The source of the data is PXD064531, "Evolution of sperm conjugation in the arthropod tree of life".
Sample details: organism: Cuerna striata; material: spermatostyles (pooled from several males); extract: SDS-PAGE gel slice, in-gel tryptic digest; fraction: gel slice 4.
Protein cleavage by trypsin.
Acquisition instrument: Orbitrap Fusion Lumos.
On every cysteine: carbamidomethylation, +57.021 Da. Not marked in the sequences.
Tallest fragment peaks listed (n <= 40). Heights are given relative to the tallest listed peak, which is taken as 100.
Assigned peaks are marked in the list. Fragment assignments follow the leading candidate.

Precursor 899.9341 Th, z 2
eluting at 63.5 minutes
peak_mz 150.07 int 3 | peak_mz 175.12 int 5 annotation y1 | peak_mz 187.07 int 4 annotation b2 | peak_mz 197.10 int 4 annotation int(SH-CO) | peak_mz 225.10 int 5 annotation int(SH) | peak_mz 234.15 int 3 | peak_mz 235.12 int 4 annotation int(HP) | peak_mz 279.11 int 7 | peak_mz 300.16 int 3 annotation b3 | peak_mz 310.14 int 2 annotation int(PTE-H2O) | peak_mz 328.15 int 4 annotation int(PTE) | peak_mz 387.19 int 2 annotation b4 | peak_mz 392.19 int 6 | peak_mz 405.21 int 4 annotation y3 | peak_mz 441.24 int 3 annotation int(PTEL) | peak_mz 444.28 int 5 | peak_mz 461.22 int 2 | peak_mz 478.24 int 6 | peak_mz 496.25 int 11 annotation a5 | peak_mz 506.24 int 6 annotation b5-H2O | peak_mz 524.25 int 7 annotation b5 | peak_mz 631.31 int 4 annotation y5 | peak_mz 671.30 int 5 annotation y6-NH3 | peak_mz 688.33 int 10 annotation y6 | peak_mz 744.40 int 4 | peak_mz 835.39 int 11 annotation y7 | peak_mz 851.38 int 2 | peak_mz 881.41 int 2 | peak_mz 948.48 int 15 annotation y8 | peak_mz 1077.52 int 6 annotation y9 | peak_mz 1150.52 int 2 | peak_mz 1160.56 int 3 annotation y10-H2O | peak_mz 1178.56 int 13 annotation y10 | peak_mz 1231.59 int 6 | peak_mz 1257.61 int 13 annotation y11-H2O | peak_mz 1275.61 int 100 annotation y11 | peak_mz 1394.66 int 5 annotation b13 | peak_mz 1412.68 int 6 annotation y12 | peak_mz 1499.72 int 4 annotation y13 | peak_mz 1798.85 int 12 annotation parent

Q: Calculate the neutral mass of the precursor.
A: In daltons, 1797.854, from (m/z − 1.00728) × 2.

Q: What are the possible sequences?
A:
1. GEISHPTELFGPETER	near certain

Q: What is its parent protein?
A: NADH dehydrogenase [ubiquinone] 1 alpha subcomplex subunit 7 (g.14572, A0A1B6EN85, Cuerna arida), residues 81 to 96.

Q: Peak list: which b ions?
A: b2, b3, b4, b5 and b13.